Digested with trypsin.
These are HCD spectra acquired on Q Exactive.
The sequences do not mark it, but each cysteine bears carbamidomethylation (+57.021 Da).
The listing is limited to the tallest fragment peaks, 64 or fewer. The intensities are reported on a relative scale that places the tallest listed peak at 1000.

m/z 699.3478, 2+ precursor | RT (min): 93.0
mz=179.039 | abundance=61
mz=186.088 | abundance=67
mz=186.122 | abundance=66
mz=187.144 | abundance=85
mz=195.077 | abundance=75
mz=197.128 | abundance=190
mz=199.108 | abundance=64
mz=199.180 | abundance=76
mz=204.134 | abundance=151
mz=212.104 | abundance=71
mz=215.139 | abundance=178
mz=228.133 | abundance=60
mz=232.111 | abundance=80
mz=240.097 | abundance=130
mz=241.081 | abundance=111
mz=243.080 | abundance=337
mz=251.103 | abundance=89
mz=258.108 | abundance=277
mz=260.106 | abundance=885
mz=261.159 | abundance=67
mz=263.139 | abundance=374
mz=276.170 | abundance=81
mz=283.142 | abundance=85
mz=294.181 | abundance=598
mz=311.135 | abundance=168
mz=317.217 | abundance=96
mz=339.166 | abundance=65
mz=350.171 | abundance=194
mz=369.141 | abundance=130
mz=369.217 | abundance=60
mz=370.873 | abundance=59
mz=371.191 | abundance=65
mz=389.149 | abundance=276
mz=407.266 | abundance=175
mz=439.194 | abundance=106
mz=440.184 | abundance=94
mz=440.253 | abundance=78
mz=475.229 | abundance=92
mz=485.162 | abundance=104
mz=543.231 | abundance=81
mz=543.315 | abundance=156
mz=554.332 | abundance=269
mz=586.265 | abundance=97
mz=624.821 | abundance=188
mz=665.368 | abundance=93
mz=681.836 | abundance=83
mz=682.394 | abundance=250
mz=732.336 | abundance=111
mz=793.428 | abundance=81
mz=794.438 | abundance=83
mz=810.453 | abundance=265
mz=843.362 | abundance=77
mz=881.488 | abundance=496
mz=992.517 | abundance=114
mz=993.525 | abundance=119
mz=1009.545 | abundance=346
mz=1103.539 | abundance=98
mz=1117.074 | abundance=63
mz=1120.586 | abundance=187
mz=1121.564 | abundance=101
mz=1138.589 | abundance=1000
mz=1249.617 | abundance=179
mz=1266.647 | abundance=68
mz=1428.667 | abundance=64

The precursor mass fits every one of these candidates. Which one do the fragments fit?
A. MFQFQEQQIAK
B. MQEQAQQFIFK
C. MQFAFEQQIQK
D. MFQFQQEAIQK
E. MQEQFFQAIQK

B
Counting the matched b and y ions gives 2 for A, 11 for B, 3 for C, 1 for D and 7 for E.

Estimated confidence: near certain
Fragment annotation:
a2	232.111
internal-QE-H2O	240.097
b2-NH3	243.080
internal-QE	258.108
b2	260.106
internal-FI	261.159
y2-H2O	276.170
y2	294.181
b3	389.149
y3	407.266
internal-AQQF	475.229
y4	554.332
y10-H2O++	624.821
y5-NH3	665.368
y5	682.394
y6-NH3	793.428
y6-NH3 isotope	794.438
y6	810.453
y7	881.488
y8-NH3	992.517
y8-NH3 isotope	993.525
y8	1009.545
y9-H2O	1120.586
y9-NH3	1121.564
y9	1138.589
y10-NH3	1249.617
y10	1266.647